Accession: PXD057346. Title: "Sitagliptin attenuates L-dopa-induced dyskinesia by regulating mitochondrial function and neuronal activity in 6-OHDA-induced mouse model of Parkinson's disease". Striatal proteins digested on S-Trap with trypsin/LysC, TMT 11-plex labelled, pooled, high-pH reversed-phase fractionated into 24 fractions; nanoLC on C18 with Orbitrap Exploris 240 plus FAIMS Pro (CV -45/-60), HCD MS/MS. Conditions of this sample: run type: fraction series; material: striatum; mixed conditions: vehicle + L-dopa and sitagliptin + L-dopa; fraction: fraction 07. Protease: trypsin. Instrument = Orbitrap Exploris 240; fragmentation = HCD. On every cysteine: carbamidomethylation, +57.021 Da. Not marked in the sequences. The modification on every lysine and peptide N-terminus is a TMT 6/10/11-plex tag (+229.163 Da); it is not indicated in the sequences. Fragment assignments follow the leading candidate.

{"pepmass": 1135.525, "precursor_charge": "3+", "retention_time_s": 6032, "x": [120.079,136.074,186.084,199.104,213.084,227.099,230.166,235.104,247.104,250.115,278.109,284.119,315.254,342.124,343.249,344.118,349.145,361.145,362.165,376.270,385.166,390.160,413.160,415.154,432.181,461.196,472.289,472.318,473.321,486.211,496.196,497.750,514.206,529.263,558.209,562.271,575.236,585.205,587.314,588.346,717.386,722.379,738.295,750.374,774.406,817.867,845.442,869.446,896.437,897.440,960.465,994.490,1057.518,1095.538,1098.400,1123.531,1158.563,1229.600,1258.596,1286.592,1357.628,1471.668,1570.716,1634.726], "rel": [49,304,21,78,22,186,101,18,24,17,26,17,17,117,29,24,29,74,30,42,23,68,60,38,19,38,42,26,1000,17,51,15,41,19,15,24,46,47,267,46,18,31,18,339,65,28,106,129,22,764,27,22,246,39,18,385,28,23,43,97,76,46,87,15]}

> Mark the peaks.
y2 = 473.32 | b5 = 897.44 | b7 = 1123.53 | b4 = 750.37 | imm(Y) = 136.07 | b3 = 587.31 | y8 = 1057.52 | int PE = 227.10 | a5 = 869.45 | int PED = 342.12 | y6 = 845.44 | whole tag = 230.17 | b8 = 1286.59 | y13 = 1570.72 | int TP = 199.10 | b9 = 1357.63 | int PEY = 390.16 | y5 = 774.41 | int PEDA = 413.16 | imm(F) = 120.08 | int PDAGED = 585.21 | b10 = 1471.67 | y3 = 588.35 | int PEYAN = 575.24 | a8 = 1258.60 | b2 = 472.29 | y1 = 376.27 | int PEDAT = 514.21 | a7 = 1095.54 | int PEYA = 461.20 | a4 = 722.38 | int YAN = 349.15 | b1 = 343.25 | y9 = 1158.56 | y7 = 960.47 | int NY = 278.11 | y10 = 1229.60 | int DATP = 385.17 | int PD = 213.08 | b6 = 994.49 | int AN = 186.08 | y8²⁺ = 529.26 | y4 = 717.39 | int PEYANY = 738.30 | int YA = 235.10 | int PDA = 284.12 | a1 = 315.25 | int NY-CO = 250.12 | b11 = 1634.73

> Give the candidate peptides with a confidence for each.
IEDYFPEYANYTVPEDATPDAGEDPK
Confidence: 0.99